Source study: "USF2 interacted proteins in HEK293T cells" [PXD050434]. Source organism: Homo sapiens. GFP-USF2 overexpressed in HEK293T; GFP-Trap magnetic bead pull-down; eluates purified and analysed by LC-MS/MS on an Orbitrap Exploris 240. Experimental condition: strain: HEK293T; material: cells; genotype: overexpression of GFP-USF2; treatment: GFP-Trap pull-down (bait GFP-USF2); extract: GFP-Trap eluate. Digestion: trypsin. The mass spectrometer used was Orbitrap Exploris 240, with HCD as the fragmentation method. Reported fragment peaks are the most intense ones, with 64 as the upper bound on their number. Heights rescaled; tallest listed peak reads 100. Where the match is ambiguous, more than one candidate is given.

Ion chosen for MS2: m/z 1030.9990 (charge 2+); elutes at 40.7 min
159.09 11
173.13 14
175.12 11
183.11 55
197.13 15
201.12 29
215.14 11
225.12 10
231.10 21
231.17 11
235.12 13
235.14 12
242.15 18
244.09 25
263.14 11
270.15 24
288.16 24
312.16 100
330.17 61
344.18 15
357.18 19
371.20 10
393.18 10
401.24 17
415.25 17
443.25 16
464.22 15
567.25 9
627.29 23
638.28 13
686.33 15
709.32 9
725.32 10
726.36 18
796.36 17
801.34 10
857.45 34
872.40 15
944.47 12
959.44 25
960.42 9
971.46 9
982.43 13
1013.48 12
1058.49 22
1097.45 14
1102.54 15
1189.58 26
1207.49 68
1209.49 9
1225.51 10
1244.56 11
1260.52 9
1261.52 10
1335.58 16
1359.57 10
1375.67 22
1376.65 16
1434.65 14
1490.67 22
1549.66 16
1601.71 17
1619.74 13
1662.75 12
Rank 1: VTEIQDWSASSPHSAAYVL
P(correct): 99%
Mods: none; Precursor error: -0.8 ppm; Share of listed intensity explained: 52%; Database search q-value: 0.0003; Taxon: Homo sapiens
Annotation: 159.09 -> imm(W) | 173.13 -> a(2) | 183.11 -> b(2)-H2O | 201.12 -> b(2) | 231.10 -> internal TE | 231.17 -> y(2) | 235.14 -> internal YV-CO | 242.15 -> internal IQ | 244.09 -> internal QD | 263.14 -> internal YV | 312.16 -> b(3)-H2O | 330.17 -> b(3) | 344.18 -> internal TEI | 415.25 -> a(4) | 443.25 -> b(4) | 464.22 -> internal PHSAA | 686.33 -> b(6) | 857.45 -> y(8) | 944.47 -> y(9) | 959.44 -> b(8) | 1102.54 -> y(11) | 1189.58 -> y(12) | 1375.67 -> y(13) | 1490.67 -> y(14) | 1601.71 -> y(15)-NH3